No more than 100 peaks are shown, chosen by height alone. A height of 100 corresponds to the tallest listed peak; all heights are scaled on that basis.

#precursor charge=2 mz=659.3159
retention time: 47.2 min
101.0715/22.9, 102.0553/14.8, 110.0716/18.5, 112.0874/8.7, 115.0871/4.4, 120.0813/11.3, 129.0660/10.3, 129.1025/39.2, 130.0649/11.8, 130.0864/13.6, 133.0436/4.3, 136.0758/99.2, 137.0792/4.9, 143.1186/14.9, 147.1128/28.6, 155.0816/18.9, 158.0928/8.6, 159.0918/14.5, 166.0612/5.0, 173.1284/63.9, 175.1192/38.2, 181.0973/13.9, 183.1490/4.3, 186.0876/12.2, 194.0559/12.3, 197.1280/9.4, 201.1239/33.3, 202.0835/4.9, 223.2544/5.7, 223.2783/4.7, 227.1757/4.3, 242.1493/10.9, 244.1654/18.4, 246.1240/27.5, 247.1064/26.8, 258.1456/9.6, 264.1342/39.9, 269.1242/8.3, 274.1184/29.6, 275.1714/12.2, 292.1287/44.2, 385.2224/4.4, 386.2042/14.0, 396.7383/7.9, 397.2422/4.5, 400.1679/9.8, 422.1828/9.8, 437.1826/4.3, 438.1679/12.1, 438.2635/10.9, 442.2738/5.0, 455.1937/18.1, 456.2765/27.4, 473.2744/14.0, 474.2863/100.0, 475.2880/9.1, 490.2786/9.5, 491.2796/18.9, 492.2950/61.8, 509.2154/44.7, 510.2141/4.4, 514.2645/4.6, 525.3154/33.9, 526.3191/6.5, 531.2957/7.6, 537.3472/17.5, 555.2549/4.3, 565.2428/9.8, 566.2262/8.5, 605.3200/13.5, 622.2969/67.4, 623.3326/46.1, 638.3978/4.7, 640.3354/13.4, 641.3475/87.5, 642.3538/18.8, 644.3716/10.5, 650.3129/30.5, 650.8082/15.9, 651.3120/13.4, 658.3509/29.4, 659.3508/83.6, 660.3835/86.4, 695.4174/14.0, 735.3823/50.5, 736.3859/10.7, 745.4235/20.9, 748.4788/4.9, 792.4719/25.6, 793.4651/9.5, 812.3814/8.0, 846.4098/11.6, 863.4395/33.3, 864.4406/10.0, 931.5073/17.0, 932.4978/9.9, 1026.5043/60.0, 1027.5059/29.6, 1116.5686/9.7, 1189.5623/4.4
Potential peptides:
#1 QYYQILSSC[+57.0215]R 99%
Elemental formula: C57H88N16O18S
Monoisotopic mass: 1316.6183 Da
From protein: Carnitine O-acetyltransferase (CRAT, P43155)
Location: 172-181
Protein's organism: Homo sapiens
Neutral mass: 1316.617 Da
Stretches of unproven order: S8-C9
What each peak is: 136.0758 (imm(Y)), 622.2969 (y5), 1026.5043 (y8), 735.3823 (y6), 509.2154 (y4), 292.1287 (b2), 264.1342 (a2), 175.1192 (y1), 863.4395 (y7), 650.3129 (prec-18(2+)), 1027.5059 (y8+i), 274.1184 (b2-18), 101.0715 (a1), 455.1937 (b3), 438.1679 (b3-17), 846.4098 (y7-17), 736.3859 (y6+i), 864.4406 (y7+i), 422.1828 (y3), 565.2428 (b4-18), 112.0874 (imm(R-17)), 158.0928 (y1-17), 566.2262 (b4-17), 137.0792 (imm(Y)+i), 1189.5623 (y9), 510.2141 (y4+i), 437.1826 (b3-18), 133.0436 (imm(C(cam)))

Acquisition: The sample was prepared from Homo sapiens. Recorded for this sample: material: liver tissue; method: LC-MS/MS, Q Exactive HF. Fragmentation | HCD.